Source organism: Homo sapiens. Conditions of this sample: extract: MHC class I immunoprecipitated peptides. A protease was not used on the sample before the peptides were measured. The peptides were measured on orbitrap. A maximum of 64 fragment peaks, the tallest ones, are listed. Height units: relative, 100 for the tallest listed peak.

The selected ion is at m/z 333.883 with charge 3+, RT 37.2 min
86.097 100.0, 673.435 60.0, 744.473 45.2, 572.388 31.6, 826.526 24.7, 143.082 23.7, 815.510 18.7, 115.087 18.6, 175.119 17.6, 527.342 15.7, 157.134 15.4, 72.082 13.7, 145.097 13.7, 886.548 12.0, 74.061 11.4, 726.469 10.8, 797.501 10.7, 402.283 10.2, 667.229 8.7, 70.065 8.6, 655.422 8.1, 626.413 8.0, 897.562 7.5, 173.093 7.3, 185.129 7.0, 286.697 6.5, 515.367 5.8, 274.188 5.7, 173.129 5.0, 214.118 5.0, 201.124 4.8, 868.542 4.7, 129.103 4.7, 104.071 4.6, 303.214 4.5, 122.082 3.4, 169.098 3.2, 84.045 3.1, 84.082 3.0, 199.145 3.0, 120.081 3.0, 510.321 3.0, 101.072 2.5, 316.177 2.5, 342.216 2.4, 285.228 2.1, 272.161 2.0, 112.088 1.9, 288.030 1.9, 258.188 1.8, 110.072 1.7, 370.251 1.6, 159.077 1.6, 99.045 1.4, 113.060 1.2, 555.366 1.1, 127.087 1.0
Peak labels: 175.119 = y1, 303.214 = y2, 402.283 = y3, 515.367 = y4, 258.188 = y4++, 572.388 = y5, 286.697 = y5++, 673.435 = y6, 744.473 = y7, 815.510 = y8, 886.548 = y9, 185.129 = b2, 555.366 = y5-NH3, 655.422 = y6-H2O, 726.469 = y7-H2O, 797.501 = y8-H2O, 868.542 = y9-H2O, 157.134 = a2, 115.087 = AA-CO internal, 143.082 = AA internal, 145.097 = AT-CO internal, 159.077 = TG internal, 173.093 = AT internal, 214.118 = AAA internal, 272.161 = TGL internal, 72.082 = imm. V, 74.061 = imm. T, 84.082 = imm. K-NH3, 86.097 = imm. L/I, 112.088 = imm. R-NH3
Proposed sequence: IAAATGLVKR
Confidence: 99%
Modifications: none
Formula: C44H82N14O12
Matched intensity: 78%
Backbone bonds with an ion: 9 of 9
From protein: Beta-synuclein (SNCB, Q16143)
Residues: 77-86